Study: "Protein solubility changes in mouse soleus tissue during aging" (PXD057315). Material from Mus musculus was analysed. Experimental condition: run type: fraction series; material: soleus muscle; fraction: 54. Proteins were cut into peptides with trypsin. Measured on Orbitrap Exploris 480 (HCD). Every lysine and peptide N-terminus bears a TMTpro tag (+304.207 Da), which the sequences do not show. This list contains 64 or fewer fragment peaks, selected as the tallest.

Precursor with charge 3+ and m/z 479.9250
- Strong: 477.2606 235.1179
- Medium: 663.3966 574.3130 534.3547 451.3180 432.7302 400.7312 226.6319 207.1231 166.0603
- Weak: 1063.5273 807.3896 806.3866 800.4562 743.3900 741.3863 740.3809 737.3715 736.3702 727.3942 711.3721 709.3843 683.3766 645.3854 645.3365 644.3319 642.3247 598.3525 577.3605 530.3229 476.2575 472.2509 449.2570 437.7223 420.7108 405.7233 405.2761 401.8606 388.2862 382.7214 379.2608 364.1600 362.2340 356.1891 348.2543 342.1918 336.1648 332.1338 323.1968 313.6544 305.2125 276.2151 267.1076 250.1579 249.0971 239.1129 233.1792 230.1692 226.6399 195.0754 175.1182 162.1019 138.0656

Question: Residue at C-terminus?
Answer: K, that is, lysine.

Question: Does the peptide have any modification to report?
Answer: Yes. On the peptide: oxidation on M6.

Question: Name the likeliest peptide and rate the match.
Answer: GDPHEM(+15.99)K
Certainty: 0.99

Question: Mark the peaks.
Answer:
y1 +K: 451.32
y2 +M(+15.99): 598.35
y3 +E: 727.39
y4++ +H: 432.73
b1 +G: 362.23
b2 +D: 477.26
b3 +P: 574.31
b4 +H: 711.37
b4++: 356.19
b5++ +E: 420.71
y2-CH4SO: 534.35
y3-CH4SO: 663.40
y3-H2O: 709.38
y4-CH4SO: 800.46
y4-CH4SO++: 400.73
y5-H2O++: 472.25
a4: 683.38
internal-PHE: 364.16
cleaved tag: 305.21

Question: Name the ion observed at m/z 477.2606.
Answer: The signal at m/z 477.2606 is annotated b2: the first 2 residues (GD), charge 1+.